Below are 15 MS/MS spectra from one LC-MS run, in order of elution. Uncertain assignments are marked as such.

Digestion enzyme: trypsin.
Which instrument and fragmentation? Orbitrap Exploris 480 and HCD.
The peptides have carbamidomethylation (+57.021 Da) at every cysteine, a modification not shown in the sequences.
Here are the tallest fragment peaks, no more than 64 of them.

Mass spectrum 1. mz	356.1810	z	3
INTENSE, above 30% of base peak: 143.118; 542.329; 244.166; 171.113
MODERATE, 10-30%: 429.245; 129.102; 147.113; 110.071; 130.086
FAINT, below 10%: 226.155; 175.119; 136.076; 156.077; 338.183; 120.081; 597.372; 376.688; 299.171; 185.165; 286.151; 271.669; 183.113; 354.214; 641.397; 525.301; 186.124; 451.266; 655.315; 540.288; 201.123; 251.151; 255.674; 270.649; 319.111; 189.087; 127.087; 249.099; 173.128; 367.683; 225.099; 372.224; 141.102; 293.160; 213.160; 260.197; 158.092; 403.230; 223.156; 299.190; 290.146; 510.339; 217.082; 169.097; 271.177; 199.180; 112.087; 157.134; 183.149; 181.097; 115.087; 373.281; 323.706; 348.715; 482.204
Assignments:
175.119: y1
290.146: y2
403.230: y3
540.288: y4
270.649: y4^2
655.315: y5
376.688: y6^2
158.092: y1-NH3
367.683: y6-H2O^2
186.124: a2
110.071: immonium H
112.087: immonium R-NH3
Peptide call: NVTPDHLDR
P(correct): 0.90
Other candidates: none in contention
Modifications: none; Calculated mass: 1065.5203 Da; Matched intensity: 9%; Precursor neutral mass: 1065.521 Da; Specificity: one end was not made by the enzyme; Order taken from the database: N1-T3

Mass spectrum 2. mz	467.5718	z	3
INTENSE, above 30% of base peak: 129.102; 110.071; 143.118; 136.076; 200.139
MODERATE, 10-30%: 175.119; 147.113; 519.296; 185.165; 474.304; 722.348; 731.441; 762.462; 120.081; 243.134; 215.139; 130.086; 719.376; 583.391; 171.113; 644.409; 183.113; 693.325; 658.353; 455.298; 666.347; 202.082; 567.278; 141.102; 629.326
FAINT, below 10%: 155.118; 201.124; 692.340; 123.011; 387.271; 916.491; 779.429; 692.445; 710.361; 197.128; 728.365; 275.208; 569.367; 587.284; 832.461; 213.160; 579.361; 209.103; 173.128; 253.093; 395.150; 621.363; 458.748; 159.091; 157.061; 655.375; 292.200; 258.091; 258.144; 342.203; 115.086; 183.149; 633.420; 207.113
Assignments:
147.113: y1
567.278: y4
666.347: y5
779.429: y6
916.491: y7
458.748: y7^2
587.284: y9^2
129.102: y1-H2O
130.086: y1-NH3
258.144: y2-H2O
200.139: a2
395.150: int(PCH)
110.071: immonium H
136.076: immonium Y
Peptide call: NLPCHIVYQEK
P(correct): 0.95
Other candidates: none in contention
Modifications: only the fixed ones; Calculated mass: 1399.6918 Da; Matched intensity: 37%; Precursor neutral mass: 1399.694 Da; Specificity: one end was not made by the enzyme; Order taken from the database: N1-L2, P3-C4, Y8-E10

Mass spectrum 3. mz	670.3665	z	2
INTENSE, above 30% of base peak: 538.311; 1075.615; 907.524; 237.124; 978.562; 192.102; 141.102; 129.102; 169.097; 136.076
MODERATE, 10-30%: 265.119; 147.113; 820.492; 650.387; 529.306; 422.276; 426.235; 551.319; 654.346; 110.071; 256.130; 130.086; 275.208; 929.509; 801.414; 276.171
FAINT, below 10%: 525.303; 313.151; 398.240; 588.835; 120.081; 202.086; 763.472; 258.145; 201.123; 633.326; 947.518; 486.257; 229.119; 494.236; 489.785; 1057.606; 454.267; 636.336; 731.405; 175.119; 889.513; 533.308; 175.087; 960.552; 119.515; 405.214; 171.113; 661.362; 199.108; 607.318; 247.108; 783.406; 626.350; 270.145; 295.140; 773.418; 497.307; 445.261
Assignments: no assignments
Peptide call: unassigned
Precursor neutral mass: 1338.718 Da

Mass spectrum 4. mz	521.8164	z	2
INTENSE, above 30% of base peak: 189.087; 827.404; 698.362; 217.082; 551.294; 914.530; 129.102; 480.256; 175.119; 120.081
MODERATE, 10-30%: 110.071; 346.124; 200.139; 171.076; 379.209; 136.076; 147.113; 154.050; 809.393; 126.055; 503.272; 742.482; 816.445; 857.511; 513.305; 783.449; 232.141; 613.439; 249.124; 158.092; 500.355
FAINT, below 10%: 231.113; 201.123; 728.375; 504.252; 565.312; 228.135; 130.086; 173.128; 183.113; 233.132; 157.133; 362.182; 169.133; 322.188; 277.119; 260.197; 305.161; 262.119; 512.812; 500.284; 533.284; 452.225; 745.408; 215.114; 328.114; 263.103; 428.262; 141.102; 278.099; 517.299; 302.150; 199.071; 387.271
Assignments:
175.119: y1
387.271: y3
500.355: y4
613.439: y5
742.482: y6
857.511: y7
914.530: y8
158.092: y1-NH3
512.812: precursor-H2O^2
513.305: precursor-NH3^2
Peptide call: KGDELLLVR
P(correct): 0.90
Other candidates: none in contention
Modifications: none; Calculated mass: 1041.6182 Da; Matched intensity: 15%; Precursor neutral mass: 1041.618 Da; Specificity: one end was not made by the enzyme; Order taken from the database: L7-V8

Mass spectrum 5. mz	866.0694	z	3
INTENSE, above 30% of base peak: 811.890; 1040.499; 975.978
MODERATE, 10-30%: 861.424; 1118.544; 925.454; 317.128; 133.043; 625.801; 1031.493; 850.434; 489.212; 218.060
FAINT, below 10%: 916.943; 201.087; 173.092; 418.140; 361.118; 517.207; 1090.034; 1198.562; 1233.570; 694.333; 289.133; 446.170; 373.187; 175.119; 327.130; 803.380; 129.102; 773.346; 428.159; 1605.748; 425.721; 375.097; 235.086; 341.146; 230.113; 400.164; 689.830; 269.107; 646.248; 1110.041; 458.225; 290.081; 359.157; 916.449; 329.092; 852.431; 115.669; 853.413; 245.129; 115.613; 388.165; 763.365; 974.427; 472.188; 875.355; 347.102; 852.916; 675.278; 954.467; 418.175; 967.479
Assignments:
175.119: y1
694.333: y5
850.434: y6
425.721: y6^2
625.801: y10^2
689.830: y11^2
763.365: y12^2
811.890: y13^2
861.424: y14^2
925.454: y15^2
975.978: y16^2
1040.499: y17^2
1090.034: y18^2
1118.544: y19^2
1198.562: y20^2
201.087: b2
361.118: b3
418.140: b4
517.207: b5
646.248: b6
875.355: b8
974.427: b9
1233.570: y10-NH3
1605.748: y13-NH3
803.380: y13-NH3^2
852.916: y14-NH3^2
916.449: y15-H2O^2
916.943: y15-NH3^2
1031.493: y17-H2O^2
1110.041: y19-NH3^2
173.092: a2
489.212: a5
218.060: int(CG)
230.113: int(TQ)
245.129: int(PF)
290.081: int(EC)
317.128: int(CGV)
329.092: int(ECG-H2O)
341.146: int(ETQ-H2O)
347.102: int(ECG)
359.157: int(ETQ)
373.187: int(PFQ)
446.170: int(ECGV)
458.225: int(VETQ)
133.043: immonium C(cam)
853.413: y14-NH3^2 isotope
Peptide call: AECGVETQVPFQPTSDRPVYCR
P(correct): 0.99
Other candidates: none in contention
Modifications: only the fixed ones; Calculated mass: 2595.1846 Da; Matched intensity: 90%; Precursor neutral mass: 2595.186 Da; Specificity: one end was not made by the enzyme; Order taken from the database: A1-E2, P13-D16, P18-C21

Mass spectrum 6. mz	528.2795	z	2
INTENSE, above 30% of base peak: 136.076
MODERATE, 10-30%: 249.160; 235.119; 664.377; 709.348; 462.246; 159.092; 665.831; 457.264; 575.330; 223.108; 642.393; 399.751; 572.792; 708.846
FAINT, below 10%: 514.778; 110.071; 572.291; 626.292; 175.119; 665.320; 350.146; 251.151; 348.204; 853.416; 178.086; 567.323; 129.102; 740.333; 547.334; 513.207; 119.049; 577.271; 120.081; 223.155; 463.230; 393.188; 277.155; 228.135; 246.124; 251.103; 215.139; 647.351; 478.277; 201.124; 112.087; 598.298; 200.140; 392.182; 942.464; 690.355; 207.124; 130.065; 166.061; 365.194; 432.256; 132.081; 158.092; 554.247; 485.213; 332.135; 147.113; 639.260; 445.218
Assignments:
567.323: y5
664.377: y6
942.464: y8
277.155: b2
392.182: b3
626.292: b5
853.416: b7
647.351: y6-NH3
249.160: a2
598.298: a5
348.204: int(PHI)
350.146: int(DPH)
365.194: int(HIN)
462.246: int(PHIN)
463.230: int(DPHI)
478.277: int(HINI)
513.207: int(YDPH)
575.330: int(PHINI)
110.071: immonium H
136.076: immonium Y
Peptide call: IYDPHINIA
P(correct): 0.80
Other candidates: none in contention
Precursor neutral mass: 1054.544 Da

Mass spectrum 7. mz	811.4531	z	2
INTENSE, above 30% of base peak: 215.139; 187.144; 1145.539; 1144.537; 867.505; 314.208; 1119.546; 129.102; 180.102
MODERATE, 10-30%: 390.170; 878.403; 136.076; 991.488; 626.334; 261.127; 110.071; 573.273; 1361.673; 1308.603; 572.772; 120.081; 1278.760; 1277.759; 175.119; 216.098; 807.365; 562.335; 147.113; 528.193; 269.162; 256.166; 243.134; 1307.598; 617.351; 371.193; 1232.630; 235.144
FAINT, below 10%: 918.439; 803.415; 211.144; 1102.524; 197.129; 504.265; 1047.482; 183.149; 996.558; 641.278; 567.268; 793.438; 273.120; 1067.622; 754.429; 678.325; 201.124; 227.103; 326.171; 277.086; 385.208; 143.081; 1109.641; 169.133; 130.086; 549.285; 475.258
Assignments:
269.162: y2
626.334: y5
754.429: y6
867.505: y7
1109.641: y9
143.081: b2
256.166: b3
385.208: b4
562.335: y5-CH4SO
110.071: immonium H
Peptide call: AALEQLELKPIM[Oxidation]HL
P(correct): 0.90
Other candidates: none in contention
Modifications: oxidation on M12; Calculated mass: 1620.8909 Da; Matched intensity: 13%; Precursor neutral mass: 1620.892 Da; Specificity: one end was not made by the enzyme; Order taken from the database: L6-E7, P10-M12, H13-L14

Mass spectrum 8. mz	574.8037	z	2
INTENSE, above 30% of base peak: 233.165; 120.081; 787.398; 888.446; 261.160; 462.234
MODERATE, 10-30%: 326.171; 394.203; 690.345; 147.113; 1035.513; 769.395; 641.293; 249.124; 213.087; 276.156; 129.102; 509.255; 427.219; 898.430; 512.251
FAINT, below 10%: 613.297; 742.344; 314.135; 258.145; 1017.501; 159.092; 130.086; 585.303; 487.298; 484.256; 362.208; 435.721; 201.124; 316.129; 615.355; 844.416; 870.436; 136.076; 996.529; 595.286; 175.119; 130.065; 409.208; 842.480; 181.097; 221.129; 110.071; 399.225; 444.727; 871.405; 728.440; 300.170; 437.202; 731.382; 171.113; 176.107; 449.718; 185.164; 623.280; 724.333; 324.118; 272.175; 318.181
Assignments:
147.113: y1
276.156: y2
462.234: y3
690.345: y5
787.398: y6
394.203: y6^2
888.446: y7
444.727: y7^2
1035.513: y8
261.160: b2
362.208: b3
129.102: y1-H2O
130.086: y1-NH3
258.145: y2-H2O
769.395: y6-H2O
870.436: y7-H2O
435.721: y7-H2O^2
1017.501: y8-H2O
509.255: y8-H2O^2
233.165: a2
213.087: int(PD)
221.129: int(FT-CO)
249.124: int(FT)
272.175: int(LW-CO)
300.170: int(LW)
314.135: int(TPD)
316.129: int(WE)
326.171: int(PDL)
427.219: int(TPDL)
512.251: int(PDLW)
641.293: int(PDLWE)
120.081: immonium F
159.092: immonium W
Peptide call: IFTPDLWEK
P(correct): 0.99
Other candidates: none in contention
Modifications: none; Calculated mass: 1147.5914 Da; Matched intensity: 81%; Precursor neutral mass: 1147.593 Da; Order taken from the database: D5-L6

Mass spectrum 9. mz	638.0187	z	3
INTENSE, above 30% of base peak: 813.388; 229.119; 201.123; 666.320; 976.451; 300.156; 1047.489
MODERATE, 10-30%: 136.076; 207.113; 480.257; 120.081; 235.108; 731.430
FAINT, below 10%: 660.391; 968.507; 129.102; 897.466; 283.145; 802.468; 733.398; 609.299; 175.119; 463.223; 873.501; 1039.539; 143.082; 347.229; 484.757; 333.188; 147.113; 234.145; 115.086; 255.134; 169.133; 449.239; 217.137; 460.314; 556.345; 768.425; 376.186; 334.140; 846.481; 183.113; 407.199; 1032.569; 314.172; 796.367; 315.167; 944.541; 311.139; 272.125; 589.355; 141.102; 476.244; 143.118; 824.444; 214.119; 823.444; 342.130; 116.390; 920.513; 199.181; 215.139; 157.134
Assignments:
147.113: y1
234.145: y2
347.229: y3
460.314: y4
589.355: y5
660.391: y6
731.430: y7
802.468: y8
873.501: y9
944.541: y10
556.345: b5
768.425: b7
897.466: b8
449.239: b8^2
968.507: b9
484.757: b9^2
1039.539: b10
129.102: y1-H2O
476.244: b9-NH3^2
Peptide call: KLVNTPDEAAAAAAEILSK
P(correct): 0.90
Other candidates: none in contention
Modifications: none; Calculated mass: 1911.0313 Da; Matched intensity: 13%; Precursor neutral mass: 1911.034 Da; Specificity: one end was not made by the enzyme; Order taken from the database: K1-T5, P6-D7

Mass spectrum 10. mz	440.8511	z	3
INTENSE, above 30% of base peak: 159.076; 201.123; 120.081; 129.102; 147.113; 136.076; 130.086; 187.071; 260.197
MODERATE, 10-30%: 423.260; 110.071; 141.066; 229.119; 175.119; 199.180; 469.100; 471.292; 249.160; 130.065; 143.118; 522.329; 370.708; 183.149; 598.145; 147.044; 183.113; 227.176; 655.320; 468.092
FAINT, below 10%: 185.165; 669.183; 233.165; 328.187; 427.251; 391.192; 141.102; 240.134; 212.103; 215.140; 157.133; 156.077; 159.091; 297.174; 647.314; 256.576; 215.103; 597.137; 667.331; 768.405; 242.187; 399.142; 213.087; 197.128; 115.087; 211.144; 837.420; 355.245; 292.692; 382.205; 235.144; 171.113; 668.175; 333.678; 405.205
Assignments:
147.113: y1
260.197: y2
423.260: y3
522.329: y4
187.071: b2
468.092: b4
597.137: b5
668.175: b6
129.102: y1-H2O
130.086: y1-NH3
242.187: y2-H2O
159.076: a2
136.076: immonium Y
Peptide call: DAVEEAMVYLK with an iron(III) ion in place of three protons (+52.911 Da); the site is not settled
P(correct): 0.90
Other candidates: none in contention
Precursor neutral mass: 1319.531 Da

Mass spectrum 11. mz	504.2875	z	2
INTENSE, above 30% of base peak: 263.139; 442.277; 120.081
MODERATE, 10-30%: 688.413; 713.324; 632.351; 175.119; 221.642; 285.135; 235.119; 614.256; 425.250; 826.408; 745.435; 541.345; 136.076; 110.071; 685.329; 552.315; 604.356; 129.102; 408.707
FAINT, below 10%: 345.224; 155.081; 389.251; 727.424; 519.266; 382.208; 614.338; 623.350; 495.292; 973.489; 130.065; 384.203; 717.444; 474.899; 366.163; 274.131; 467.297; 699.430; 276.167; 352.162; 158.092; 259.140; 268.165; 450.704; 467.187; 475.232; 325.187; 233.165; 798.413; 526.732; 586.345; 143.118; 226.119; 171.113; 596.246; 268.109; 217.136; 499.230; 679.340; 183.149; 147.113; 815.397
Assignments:
263.139: y2
235.119: b2
519.266: b6
632.351: b7
745.435: b8
274.131: b3-H2O
614.338: b7-H2O
727.424: b8-H2O
604.356: a7
717.444: a8
226.119: int(PGA)
325.187: int(PGAV)
382.208: int(PGAVG)
495.292: int(PGAVGI)
110.071: immonium H
120.081: immonium F
Peptide call: HPGAVGILPF
P(correct): 0.65
Other candidates: none in contention
Precursor neutral mass: 1006.560 Da

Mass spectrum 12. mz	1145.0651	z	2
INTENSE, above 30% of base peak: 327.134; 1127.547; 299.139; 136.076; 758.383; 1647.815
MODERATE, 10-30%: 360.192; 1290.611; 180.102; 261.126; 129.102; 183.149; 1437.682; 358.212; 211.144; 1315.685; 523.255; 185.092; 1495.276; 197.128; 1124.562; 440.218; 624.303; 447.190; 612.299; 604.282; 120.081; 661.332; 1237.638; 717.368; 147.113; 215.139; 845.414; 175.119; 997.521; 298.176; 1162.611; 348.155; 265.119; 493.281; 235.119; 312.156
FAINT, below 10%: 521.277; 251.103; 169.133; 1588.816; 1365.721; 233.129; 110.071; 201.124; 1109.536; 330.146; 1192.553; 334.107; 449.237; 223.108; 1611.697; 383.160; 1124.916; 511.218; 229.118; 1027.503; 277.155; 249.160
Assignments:
661.332: y6
758.383: y7
845.414: y8
1127.547: y11
1290.611: y12
1437.682: y13
1647.815: y15
327.134: b2
440.218: b3
1109.536: y11-H2O
523.255: b4-H2O
624.303: b5-H2O
299.139: a2
183.149: int(PI-CO)
185.092: int(SP)
197.128: int(IT-H2O)
211.144: int(PI)
215.139: int(IT)
233.129: int(YP-CO)
235.119: int(PH)
249.160: int(YI-CO)
261.126: int(YP)
277.155: int(YI)
358.212: int(PIF)
521.277: int(PIFY)
604.282: int(PNASPH)
110.071: immonium H
120.081: immonium F
136.076: immonium Y
Peptide call: YYITTPIFYPNASPHIGTAY
P(correct): 0.90
Other candidates: none in contention
Modifications: none; Calculated mass: 2288.1154 Da; Matched intensity: 64%; Precursor neutral mass: 2288.116 Da; Specificity: one end was not made by the enzyme; Order taken from the database: P6-I7, P10-A12, H15-Y20

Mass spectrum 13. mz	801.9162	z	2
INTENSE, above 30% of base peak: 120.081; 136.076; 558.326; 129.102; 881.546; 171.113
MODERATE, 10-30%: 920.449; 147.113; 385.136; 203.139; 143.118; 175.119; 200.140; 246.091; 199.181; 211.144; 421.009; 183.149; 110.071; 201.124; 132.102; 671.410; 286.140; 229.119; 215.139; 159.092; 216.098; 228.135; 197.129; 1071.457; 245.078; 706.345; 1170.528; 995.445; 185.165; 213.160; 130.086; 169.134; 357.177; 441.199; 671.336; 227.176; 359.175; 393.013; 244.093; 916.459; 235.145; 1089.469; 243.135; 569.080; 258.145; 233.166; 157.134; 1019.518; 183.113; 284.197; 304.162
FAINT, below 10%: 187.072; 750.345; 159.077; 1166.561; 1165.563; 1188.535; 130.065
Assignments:
132.102: y1
203.139: y2
187.072: b2
286.140: b3
357.177: b4
671.336: b7
1089.469: b11
1188.535: b12
284.197: y3-H2O
1071.457: b11-H2O
1170.528: b12-H2O
159.077: a2
258.145: a3
Peptide call: ADVASNLTDDSVIVAL
P(correct): 0.90
Other candidates: none in contention
Modifications: none; Calculated mass: 1601.8148 Da; Matched intensity: 15%; Precursor neutral mass: 1601.818 Da; Specificity: one end was not made by the enzyme; Order taken from the database: A1-D2, S5-L7, T8-S11, I13-V14

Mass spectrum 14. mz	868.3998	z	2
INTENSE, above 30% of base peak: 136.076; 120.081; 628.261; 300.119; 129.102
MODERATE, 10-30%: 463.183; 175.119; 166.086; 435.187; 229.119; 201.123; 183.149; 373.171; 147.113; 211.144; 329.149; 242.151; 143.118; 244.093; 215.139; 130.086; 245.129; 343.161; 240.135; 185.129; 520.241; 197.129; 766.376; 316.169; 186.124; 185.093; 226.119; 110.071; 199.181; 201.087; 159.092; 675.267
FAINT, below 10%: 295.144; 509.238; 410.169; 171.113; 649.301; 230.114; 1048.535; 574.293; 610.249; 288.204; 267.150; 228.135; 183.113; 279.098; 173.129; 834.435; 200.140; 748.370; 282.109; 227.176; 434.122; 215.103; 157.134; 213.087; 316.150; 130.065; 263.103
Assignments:
166.086: y1
329.149: y2
628.261: y5
373.171: b4
520.241: b5
766.376: b7
610.249: y5-H2O
240.135: b3-H2O
649.301: b6-H2O
748.370: b7-H2O
282.109: int(PSD-H2O)
300.119: int(PSD)
316.150: int(SLD)
343.161: int(VDQ)
410.169: int(DFF)
463.183: int(PSDY)
509.238: int(DFFV)
120.081: immonium F
136.076: immonium Y
Peptide call: GSLDFFVVDQPSDYF
P(correct): 0.90
Other candidates: none in contention
Modifications: none; Calculated mass: 1734.7777 Da; Matched intensity: 47%; Precursor neutral mass: 1734.785 Da; Specificity: one end was not made by the enzyme; Order taken from the database: G1-D4, F6-V7, V8-Q10, P11-D13

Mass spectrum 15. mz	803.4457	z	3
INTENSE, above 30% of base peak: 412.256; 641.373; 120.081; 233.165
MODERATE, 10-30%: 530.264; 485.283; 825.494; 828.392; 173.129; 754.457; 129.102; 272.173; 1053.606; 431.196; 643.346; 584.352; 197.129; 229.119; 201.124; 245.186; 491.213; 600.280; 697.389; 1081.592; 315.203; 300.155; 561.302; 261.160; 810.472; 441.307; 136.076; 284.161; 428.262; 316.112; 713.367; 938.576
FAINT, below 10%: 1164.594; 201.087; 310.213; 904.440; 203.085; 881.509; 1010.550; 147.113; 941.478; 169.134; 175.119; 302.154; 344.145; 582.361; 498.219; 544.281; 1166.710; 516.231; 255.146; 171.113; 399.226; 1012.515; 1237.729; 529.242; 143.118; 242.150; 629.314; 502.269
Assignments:
175.119: y1
272.173: y2
428.262: y4
485.283: y5
584.352: y6
641.373: y7
754.457: y8
825.494: y9
938.576: y10
1053.606: y11
1237.729: y13
203.085: b2
302.154: b3
431.196: b4
530.264: b5
643.346: b6
255.146: y2-NH3
502.269: a5
242.150: int(ALG)
300.155: int(AVE)
310.213: int(VIP)
399.226: int(AVEV)
529.242: int(PTGCL)
600.280: int(PTGCLA)
Peptide call: MAVEVIPTGCLAIDIALGVGGVPR
P(correct): 0.90
Other candidates: none in contention
Modifications: only the fixed ones; Calculated mass: 2407.2967 Da; Matched intensity: 39%; Precursor neutral mass: 2407.315 Da; Order taken from the database: M1-A2, P7-L11, A12-I13, G21-V22